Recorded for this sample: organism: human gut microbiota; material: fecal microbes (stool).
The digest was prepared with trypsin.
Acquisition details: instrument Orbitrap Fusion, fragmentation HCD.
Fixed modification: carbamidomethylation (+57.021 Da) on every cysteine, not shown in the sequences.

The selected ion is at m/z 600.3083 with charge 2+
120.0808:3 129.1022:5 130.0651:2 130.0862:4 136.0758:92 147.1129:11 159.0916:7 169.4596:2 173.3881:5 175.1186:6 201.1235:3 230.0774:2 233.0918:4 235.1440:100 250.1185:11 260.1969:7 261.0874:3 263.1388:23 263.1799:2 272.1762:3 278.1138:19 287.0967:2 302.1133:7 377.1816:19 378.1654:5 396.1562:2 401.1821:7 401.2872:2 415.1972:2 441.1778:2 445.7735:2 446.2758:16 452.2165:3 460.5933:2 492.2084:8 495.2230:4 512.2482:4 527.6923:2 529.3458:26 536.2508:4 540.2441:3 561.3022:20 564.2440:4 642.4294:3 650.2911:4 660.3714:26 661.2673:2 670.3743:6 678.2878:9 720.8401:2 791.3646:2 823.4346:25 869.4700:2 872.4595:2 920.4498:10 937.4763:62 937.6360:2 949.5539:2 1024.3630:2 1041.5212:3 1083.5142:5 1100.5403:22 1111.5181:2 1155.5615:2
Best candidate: VYNYVDWIK
Confidence: 99%
Also possible: none
Theoretical neutral mass: 1198.6023 Da
Precursor mass error: -0.2 ppm
Bonds covered: 8 of 8
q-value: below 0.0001
Measured neutral mass: 1198.602 Da
Order not fixed by the main ion series: none
Marked peaks: {"y(1)-H2O": 129.1022, "y(1)-NH3": 130.0862, "Imm-Y": 136.0758, "y(1)": 147.1129, "Imm-W": 159.0916, "a(2)": 235.1440, "internal YN-CO": 250.1185, "y(2)": 260.1969, "b(2)": 263.1388, "internal YN": 278.1138, "internal DW": 302.1133, "b(3)": 377.1816, "internal YVD": 378.1654, "internal VDW": 401.1821, "internal DWI": 415.1972, "internal YNY": 441.1778, "y(3)": 446.2758, "internal NYVD": 492.2084, "a(4)": 512.2482, "b(4)": 540.2441, "y(4)": 561.3022, "internal YVDW": 564.2440, "y(5)": 660.3714, "y(6)": 823.4346, "y(7)-NH3": 920.4498, "y(7)": 937.4763, "y(8)-NH3": 1083.5142, "y(8)": 1100.5403}
Apparently also in the isolation window: KLLDEAQAGDNIGALLR (3+, m/z 599.67): y(1) 175.1186, y(3) 401.2872, y(5) 529.3458, y(6) 642.4294, b(6) 670.3743, b(8) 869.4700, b(10) 1041.5212, b(11) 1155.5615